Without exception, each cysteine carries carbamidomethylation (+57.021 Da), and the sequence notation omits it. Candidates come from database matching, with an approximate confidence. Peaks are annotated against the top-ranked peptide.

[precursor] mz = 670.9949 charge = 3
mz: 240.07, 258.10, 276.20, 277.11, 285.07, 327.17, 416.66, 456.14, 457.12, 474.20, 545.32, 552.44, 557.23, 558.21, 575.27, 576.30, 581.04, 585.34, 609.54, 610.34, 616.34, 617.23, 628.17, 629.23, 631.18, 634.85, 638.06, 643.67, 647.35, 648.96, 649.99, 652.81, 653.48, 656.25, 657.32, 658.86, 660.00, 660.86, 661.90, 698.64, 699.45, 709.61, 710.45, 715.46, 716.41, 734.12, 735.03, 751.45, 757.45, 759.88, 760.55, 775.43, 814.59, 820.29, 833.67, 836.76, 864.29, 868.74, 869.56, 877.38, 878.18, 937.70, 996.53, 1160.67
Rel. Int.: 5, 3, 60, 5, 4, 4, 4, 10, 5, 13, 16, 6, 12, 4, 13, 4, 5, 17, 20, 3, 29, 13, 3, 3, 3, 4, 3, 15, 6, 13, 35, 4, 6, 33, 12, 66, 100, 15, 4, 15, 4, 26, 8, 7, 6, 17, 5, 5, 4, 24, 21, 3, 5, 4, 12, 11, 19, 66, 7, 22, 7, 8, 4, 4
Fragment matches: y2 = 276.20 | y5 = 545.32 | y6 = 616.34 | y7 = 715.46 | y10 = 996.53 | y16 2+ = 814.59 | y17 2+ = 864.29 | y18 2+ = 937.70 | b13 2+ = 698.64 | b14 2+ = 734.12 | b17 2+ = 868.74 | y2-H2O = 258.10 | y6 isotope = 617.23
Plausible peptides:
- HM[Oxidation]VQGFTVVSGHVAPGDTR (high, 90%)
Calculated monoisotopic mass: 2009.9741 Da | Precursor neutral mass: 2009.963 Da | Order taken from the database: Q4-V9, S10-H12, P15-D17, T18-R19

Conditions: The sample was sourced from Cutibacterium granulosum DSM 20700. Enzyme: trypsin. Run on Orbitrap Fusion Lumos, fragmented with CID. Fragments were measured at unit resolution, so match them within 0.5 m/z.